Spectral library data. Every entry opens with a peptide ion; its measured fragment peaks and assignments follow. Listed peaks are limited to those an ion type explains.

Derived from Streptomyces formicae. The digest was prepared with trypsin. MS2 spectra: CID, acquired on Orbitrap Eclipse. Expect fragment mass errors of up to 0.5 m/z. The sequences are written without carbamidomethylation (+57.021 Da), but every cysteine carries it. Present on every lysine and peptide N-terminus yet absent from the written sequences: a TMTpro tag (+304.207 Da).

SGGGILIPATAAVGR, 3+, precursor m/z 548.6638
371.7,38 [y8++]
395.3,32 [b6++]
402.2,3 [y4]
428.3,5 [y9++]
451.7,100 [b7++]
473.3,4 [y5]
484.8,3 [y10++]
500.2,3 [b8++]
574.3,2 [y6]
586.3,3 [b10++]
612.9,6 [b11-H2O++]
657.3,2 [b12++]
676.4,7 [b5]
677.5,2 [b5 13C]
706.9,2 [b13++]
742.5,69 [y8]
743.4,19 [y8 13C]
789.5,20 [b6]
790.4,5 [b6 13C]
855.5,3 [y9]
902.5,19 [b7]
903.5,6 [b7 13C]
Assignment confidence: firm

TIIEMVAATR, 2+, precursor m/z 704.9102
406.3,38 [b1]
418.1,10 [y4]
519.3,30 [b2]
631.3,20 [y6-NH3]
632.3,35 [b3]
648.4,73 [y6]
695.9,100 [precursor-H2O++]
761.4,70 [b4]
762.3,19 [b4 13C]
777.3,34 [y7]
890.5,53 [y8]
891.4,19 [y8 13C]
892.5,47 [b5]
893.3,13 [b5 13C]
991.6,57 [b6]
1003.5,70 [y9]
1062.6,48 [b7]
1133.6,27 [b8]
1234.6,26 [b9]
Assignment confidence: firm

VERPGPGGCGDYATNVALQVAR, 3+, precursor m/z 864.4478
533.3,8 [b2]
657.4,11 [y6]
672.4,8 [b3-NH3]
693.9,100 [b11++]
756.4,7 [y7]
775.3,8 [b12++]
810.9,13 [b13++]
852.5,14 [y8-H2O or b14-H2O++]
918.4,19 [b15++]
951.9,7 [y19++]
968.4,13 [b16++]
971.6,17 [y9]
1003.4,17 [b17++]
1030.0,9 [y20++]
1042.5,8 [y10]
1095.0,9 [y21++]
1124.5,9 [b19++]
1205.7,76 [y11]
1206.6,34 [y11 13C]
1209.5,15 [b21++]
Assignment confidence: firm

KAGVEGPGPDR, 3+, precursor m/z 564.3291
175.1,12 [y1]
369.3,20 [b1++ or y3-H2O]
482.8,19 [b4++]
541.3,10 [y5]
547.3,100 [b5++]
558.4,24 [precursor-H2O+++]
575.9,20 [b6++]
598.3,57 [y6]
599.3,14 [y6 13C]
652.9,16 [b8++]
727.3,8 [y7]
758.9,72 [b10++]
Assignment confidence: firm